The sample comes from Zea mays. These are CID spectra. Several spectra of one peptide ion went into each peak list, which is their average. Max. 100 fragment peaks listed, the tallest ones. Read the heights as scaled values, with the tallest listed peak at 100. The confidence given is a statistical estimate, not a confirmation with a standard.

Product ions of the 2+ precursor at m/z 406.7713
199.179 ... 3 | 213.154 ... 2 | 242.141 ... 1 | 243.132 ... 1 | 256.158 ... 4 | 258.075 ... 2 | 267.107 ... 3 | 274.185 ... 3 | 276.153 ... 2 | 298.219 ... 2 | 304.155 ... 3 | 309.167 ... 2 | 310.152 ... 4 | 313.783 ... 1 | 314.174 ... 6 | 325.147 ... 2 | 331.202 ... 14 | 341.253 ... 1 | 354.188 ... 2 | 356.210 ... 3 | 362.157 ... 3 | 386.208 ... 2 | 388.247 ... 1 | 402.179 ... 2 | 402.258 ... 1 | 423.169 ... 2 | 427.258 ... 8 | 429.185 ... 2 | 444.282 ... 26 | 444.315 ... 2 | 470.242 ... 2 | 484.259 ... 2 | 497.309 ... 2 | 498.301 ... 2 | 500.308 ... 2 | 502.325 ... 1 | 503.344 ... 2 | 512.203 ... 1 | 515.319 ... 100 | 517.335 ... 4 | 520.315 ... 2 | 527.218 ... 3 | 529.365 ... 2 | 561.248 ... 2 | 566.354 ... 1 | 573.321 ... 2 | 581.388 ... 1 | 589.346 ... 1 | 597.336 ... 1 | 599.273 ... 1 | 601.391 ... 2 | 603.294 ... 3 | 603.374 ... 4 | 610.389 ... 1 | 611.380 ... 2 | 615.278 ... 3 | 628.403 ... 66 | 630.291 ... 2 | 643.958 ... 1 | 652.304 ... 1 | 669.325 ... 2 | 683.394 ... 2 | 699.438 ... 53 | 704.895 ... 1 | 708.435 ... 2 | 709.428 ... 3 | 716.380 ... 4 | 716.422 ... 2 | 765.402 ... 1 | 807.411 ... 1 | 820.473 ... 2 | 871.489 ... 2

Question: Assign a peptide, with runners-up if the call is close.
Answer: LAIAIGVR
Confidence: 99%

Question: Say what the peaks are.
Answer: internal AIG 242.14; internal AIA 256.16; y2 274.19; y3-NH3 314.17; y3 331.20; y4-NH3 427.26; y4 444.28; y5-NH3 498.30; y5 515.32; y6-NH3 611.38; y6 628.40; y7 699.44